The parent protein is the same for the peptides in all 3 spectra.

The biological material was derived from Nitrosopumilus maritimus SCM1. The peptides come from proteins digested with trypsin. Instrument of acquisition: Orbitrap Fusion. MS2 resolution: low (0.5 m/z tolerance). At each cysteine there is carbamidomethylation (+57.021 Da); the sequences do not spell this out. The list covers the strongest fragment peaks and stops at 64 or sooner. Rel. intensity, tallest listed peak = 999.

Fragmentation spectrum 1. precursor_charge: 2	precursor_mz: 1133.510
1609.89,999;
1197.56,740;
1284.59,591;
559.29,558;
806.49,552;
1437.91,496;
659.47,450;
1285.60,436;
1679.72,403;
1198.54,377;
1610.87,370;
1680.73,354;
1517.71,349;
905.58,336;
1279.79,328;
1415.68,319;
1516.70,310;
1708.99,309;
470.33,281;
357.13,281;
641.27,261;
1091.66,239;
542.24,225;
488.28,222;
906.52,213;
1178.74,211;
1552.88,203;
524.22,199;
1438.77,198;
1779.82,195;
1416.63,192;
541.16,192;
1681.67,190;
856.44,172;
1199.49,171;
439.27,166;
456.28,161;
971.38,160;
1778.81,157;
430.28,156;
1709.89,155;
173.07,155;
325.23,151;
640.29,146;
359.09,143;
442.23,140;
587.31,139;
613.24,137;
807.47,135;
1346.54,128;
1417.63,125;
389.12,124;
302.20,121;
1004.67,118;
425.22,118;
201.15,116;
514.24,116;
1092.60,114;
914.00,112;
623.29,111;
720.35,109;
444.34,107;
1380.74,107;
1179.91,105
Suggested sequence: GMISVVYTMSPEDTNAMYEK
Confidence: near certain, 99%
Could also be: none in contention
Assignments:
ion	m/z
y_10	1197.56
y_11	1284.59
y_11+i	1285.60
y_14	1679.72
y_10+i	1198.54
y_14+i	1680.73
y_13+i	1517.71
y_12	1415.68
y_13	1516.70
b_5-H2O	470.33
y_5	641.27
b_5	488.28
y_15+i	1779.82
y_12+i	1416.63
y_7	856.44
y_3	439.27
y_8	971.38
y_15	1778.81
b_6	587.31
b_4	389.12
b_3	302.20
y_5-H2O	623.29

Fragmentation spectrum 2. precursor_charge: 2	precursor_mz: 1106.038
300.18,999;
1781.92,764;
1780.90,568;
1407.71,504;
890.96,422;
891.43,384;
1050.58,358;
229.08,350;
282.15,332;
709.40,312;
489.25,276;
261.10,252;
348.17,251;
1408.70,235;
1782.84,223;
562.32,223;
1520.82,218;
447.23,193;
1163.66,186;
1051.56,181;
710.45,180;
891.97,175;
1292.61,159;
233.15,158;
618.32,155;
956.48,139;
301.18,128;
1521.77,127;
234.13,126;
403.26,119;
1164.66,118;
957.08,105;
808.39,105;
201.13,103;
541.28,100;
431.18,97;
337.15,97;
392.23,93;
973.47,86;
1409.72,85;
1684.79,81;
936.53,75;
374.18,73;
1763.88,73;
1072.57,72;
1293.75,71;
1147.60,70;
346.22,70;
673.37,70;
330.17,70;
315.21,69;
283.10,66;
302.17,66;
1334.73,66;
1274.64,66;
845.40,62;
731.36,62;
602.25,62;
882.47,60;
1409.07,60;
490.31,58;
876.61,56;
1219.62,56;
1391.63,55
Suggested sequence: EVAMPYIDEINQVFDVNSK
Confidence: near certain, 99%
Could also be: none in contention
Assignments:
ion	m/z
b_3	300.18
y_15+i	1781.92
y_15	1780.90
y_12	1407.71
y_15^2	890.96
y_9	1050.58
b_2	229.08
b_3-H2O	282.15
y_6	709.40
y_3	348.17
y_12+i	1408.70
y_5	562.32
y_13	1520.82
y_4	447.23
y_10	1163.66
y_9+i	1051.56
y_6+i	710.45
y_11	1292.61
y_16^2	956.48
y_13+i	1521.77
y_2	234.13
a_4	403.26
y_10+i	1164.66
y_7	808.39
a_2	201.13
b_4	431.18
y_8	936.53
y_15-NH3	1763.88
y_11+i	1293.75
b_6-H2O	673.37
y_3-H2O	330.17
y_11-H2O	1274.64

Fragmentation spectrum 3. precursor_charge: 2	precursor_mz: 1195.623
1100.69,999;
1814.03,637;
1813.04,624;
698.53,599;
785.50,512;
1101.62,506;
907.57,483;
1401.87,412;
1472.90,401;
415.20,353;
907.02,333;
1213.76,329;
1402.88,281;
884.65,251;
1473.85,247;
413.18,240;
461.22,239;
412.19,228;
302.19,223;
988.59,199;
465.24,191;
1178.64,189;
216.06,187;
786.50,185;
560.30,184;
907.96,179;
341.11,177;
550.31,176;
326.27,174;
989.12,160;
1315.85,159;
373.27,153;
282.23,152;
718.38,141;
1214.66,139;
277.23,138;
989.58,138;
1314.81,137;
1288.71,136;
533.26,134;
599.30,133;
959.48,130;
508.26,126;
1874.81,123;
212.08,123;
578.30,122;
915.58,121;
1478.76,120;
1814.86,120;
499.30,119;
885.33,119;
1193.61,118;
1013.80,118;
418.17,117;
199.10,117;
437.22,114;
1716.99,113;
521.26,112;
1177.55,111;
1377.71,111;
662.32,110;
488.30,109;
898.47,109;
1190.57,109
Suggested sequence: LSVDYPNEASTISEVSPLDLLK
Confidence: near certain, 99%
Could also be: none in contention
Assignments:
ion	m/z
y_10	1100.69
y_17+i	1814.03
y_17	1813.04
y_6	698.53
y_7	785.50
y_10+i	1101.62
y_13	1401.87
y_14	1472.90
b_4	415.20
y_17^2	907.02
y_11	1213.76
y_13+i	1402.88
y_8	884.65
y_14+i	1473.85
y_18^2	988.59
y_7+i	786.50
b_5-H2O	560.30
a_5	550.31
y_3	373.27
b_3-H2O	282.23
y_11+i	1214.66
y_12	1314.81
b_5	578.30
a_14	1478.76
y_9	1013.80
b_11	1177.55
b_13	1377.71
y_4	488.30

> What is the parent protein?
Uncharacterized protein (Nmar_1179, A9A5S0).

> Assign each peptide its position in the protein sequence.
EVAMPYIDEINQVFDVNSK (120-138), GMISVVYTMSPEDTNAMYEK (164-183), LSVDYPNEASTISEVSPLDLLK (231-252).

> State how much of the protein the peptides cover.
61/381 residues (16%).